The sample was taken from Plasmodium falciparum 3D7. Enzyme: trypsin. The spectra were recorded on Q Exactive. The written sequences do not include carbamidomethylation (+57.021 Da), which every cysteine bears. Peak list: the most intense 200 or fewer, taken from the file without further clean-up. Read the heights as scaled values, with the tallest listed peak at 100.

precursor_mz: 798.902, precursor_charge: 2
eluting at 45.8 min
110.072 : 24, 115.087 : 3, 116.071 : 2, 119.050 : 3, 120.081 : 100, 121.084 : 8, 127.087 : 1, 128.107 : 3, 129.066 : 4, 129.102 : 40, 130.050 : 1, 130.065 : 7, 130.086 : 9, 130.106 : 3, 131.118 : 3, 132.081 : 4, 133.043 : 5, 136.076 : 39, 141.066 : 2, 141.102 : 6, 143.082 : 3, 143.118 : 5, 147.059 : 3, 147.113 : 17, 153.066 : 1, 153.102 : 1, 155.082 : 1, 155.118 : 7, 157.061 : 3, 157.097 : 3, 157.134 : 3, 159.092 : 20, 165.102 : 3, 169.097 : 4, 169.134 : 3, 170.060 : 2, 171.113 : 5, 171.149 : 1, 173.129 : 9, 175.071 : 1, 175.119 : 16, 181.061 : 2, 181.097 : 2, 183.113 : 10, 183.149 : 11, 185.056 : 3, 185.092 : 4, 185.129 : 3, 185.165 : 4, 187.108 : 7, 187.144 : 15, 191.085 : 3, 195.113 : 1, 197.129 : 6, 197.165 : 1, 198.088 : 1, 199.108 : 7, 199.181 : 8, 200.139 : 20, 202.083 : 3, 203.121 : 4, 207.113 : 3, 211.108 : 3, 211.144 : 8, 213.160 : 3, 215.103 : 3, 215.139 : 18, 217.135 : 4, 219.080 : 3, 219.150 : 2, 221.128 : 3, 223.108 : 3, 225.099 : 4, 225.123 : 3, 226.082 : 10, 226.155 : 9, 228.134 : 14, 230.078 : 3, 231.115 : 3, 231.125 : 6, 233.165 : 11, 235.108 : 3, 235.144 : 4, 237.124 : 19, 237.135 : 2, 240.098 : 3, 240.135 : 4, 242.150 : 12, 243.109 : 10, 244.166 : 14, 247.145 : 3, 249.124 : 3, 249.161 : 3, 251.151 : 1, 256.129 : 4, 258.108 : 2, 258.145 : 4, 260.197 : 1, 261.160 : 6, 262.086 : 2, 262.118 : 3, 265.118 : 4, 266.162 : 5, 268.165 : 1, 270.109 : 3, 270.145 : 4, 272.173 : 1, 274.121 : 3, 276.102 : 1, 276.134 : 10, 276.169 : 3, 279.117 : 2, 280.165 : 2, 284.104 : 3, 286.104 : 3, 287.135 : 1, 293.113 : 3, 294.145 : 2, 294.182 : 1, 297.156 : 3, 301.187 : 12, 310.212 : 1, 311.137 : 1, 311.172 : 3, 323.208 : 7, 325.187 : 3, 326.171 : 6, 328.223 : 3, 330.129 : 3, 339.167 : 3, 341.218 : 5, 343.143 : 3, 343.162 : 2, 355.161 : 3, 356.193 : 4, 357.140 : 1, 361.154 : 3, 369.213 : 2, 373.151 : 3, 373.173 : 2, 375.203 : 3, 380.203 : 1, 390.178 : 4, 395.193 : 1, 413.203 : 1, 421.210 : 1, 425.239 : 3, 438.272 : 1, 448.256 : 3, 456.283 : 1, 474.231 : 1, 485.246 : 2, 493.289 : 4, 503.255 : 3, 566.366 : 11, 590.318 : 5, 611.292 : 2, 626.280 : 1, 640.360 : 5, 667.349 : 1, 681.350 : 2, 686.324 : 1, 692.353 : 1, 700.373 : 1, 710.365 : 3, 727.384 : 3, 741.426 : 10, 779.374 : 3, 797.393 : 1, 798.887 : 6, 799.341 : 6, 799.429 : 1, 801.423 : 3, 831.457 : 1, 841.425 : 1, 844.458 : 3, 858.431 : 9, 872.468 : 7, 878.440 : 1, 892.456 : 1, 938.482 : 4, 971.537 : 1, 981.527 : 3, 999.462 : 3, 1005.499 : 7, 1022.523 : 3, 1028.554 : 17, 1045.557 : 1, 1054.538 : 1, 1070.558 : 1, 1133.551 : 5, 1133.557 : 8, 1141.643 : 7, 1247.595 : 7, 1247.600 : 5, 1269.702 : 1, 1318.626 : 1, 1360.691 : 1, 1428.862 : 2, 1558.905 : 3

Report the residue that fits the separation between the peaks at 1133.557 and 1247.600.
The step is 114.043; asparagine (N) has residue mass 114.043 and matches it.

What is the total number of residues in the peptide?
It has 13 residues.

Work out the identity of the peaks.
237.124 y(2), 266.162 b(2), 380.203 b(3), 493.289 b(4), 640.360 b(5), 727.384 b(6), 858.431 b(7), 1005.499 b(8), 503.255 b(8)(2+), 1133.557 b(9), 1247.600 b(10), 1360.691 b(11), 710.365 b(6)-NH3, 421.210 b(7)-NH3(2+), 356.193 internal QNI, 375.203 internal NLF, 390.178 internal FQN, 110.072 imm(H), 120.081 imm(F), 121.084 imm(F) M+1

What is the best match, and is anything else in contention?
#1 KHNLFSMFQNIFA (99%)

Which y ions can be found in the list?
y2.

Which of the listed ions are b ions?
b2, b3, b4, b5, b6, b7, b8, b9, b10 and b11.

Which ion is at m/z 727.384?
m/z 727.384 is assigned as b(6), that is, the first 6 residues (KHNLFS), charge 1+.

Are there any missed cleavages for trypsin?
1; cleavage was missed after K1.